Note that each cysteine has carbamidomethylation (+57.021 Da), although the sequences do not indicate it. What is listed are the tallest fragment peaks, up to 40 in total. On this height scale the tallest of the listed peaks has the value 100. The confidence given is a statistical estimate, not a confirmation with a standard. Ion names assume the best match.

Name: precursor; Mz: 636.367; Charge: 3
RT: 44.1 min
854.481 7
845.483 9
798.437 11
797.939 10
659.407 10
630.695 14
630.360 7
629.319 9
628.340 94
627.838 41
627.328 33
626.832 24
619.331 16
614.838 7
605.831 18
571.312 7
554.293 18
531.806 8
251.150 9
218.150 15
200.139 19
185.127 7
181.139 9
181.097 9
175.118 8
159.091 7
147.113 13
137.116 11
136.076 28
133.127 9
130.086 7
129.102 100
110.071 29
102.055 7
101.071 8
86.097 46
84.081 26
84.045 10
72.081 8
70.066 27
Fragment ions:
  129.10 y1-18
  86.10 Imm-L/I
  110.07 Imm-H
  84.08 Imm-K-17
  200.14 b2
  218.15 y2
  630.70 precursor-17^3
  147.11 y1
  798.44 y13^2 isotope
  659.41 y6
  797.94 y13^2
  84.05 Imm-E-18
  845.48 y7
  531.81 b9^2
  101.07 Imm-Q
  102.06 Imm-E
  854.48 y14^2
  159.09 Imm-W
  130.09 y1-17
  630.36 precursor-18^3
Proposed peptide: AKLHELNQKWEALKAK, probable, 90%
Mods: none | Backbone bonds with an ion: 6 of 15 | Protein: Spectrin alpha chain, non-erythrocytic 1 (SPTAN1, Q13813) | Taxon: Homo sapiens | Measured neutral mass: 1906.079 Da | Stretches of unproven order: A1-K2, H4-K9, E11-K14

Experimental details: Sampled organism(s): Homo sapiens. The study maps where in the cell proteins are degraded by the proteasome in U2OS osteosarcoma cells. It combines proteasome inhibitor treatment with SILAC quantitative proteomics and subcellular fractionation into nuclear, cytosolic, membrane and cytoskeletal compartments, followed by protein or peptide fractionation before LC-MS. Sample details: strain: U2OS; material: cells; extract: nuclear fraction; method: SILAC labelling, Q Exactive. The peptides come from proteins digested with trypsin. The spectra were recorded with HCD fragmentation.